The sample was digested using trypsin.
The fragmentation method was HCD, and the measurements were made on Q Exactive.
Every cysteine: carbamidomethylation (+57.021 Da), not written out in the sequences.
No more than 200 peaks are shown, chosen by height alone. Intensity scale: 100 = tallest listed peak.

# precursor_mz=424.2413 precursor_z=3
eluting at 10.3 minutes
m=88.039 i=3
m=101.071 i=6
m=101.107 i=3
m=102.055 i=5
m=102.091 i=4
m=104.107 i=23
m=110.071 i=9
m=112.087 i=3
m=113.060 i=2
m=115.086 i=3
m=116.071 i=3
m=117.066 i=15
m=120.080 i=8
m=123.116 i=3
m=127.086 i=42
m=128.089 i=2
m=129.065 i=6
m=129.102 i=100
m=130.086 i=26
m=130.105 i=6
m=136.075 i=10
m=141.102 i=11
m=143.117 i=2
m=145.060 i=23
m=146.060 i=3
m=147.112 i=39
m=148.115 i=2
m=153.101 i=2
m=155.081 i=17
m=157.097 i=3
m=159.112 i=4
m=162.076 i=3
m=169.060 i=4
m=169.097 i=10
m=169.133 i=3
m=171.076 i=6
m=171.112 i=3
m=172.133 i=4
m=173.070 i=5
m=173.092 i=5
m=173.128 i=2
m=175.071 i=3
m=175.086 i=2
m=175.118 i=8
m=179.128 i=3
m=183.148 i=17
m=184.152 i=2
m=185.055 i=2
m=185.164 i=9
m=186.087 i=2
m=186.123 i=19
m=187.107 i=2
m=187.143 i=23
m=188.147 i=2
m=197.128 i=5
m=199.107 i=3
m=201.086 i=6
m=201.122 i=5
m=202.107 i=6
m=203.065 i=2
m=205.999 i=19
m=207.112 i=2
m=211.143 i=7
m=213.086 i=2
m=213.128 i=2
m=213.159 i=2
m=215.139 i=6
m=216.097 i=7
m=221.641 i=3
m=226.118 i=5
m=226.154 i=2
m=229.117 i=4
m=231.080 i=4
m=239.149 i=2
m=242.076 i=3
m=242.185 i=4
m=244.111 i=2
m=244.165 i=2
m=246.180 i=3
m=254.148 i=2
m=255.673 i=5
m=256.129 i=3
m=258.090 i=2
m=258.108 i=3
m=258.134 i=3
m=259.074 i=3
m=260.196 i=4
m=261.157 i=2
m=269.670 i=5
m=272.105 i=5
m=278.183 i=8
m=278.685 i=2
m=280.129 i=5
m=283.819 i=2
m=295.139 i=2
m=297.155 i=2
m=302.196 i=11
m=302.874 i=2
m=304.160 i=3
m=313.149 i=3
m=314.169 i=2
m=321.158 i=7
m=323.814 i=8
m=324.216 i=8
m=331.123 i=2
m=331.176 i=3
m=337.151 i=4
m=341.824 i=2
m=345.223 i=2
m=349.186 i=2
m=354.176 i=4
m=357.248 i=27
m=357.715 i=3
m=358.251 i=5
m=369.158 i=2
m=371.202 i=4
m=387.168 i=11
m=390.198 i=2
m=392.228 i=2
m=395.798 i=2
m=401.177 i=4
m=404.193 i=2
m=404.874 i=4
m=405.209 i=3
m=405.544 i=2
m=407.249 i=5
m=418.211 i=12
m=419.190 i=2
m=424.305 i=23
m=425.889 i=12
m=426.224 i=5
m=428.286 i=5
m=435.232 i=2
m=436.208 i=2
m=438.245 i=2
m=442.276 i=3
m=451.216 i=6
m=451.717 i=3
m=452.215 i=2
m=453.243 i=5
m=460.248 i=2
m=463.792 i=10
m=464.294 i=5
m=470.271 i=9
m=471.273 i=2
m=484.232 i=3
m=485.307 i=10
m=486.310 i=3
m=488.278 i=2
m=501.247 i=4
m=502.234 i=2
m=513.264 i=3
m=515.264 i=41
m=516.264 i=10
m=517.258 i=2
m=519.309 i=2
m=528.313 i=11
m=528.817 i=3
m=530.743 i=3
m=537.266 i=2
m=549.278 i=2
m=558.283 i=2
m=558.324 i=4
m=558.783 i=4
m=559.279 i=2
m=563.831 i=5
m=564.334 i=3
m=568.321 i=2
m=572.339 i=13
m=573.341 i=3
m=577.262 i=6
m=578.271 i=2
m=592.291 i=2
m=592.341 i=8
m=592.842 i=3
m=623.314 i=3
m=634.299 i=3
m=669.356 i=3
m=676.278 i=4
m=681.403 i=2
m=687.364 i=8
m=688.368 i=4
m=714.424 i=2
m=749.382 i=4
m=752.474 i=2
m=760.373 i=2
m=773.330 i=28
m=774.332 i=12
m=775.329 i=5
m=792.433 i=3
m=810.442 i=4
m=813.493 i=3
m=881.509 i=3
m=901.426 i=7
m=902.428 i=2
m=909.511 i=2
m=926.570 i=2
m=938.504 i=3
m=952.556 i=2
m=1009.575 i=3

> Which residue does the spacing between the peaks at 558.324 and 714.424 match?
For a gap of 156.100, the match is arginine (R), with residue mass 156.101.

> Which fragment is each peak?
{"147.112": "y1", "246.180": "y2", "558.324": "y6", "714.424": "y7", "357.715": "y7²⁺", "813.493": "y8", "407.249": "y8²⁺", "926.570": "y9", "463.792": "y9²⁺", "528.313": "y10²⁺", "563.831": "y11²⁺", "592.341": "y12²⁺", "145.060": "b2", "216.097": "b3", "810.442": "b8", "938.504": "b10", "129.102": "y1-H2O", "130.086": "y1-NH3", "519.309": "y10-H2O²⁺", "792.433": "b8-H2O", "117.066": "a2", "101.107": "K immonium", "102.055": "E immonium", "112.087": "R-NH3 immonium", "130.105": "y1-H2O 13C", "148.115": "y1 13C", "464.294": "y9²⁺ 13C", "528.817": "y10²⁺ 13C", "564.334": "y11²⁺ 13C", "592.842": "y12²⁺ 13C"}

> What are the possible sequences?
SGAELVRPGASVK
Probability: 0.99

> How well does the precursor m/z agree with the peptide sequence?
By calculation the m/z is 424.2420, which means an error of -1.6 ppm.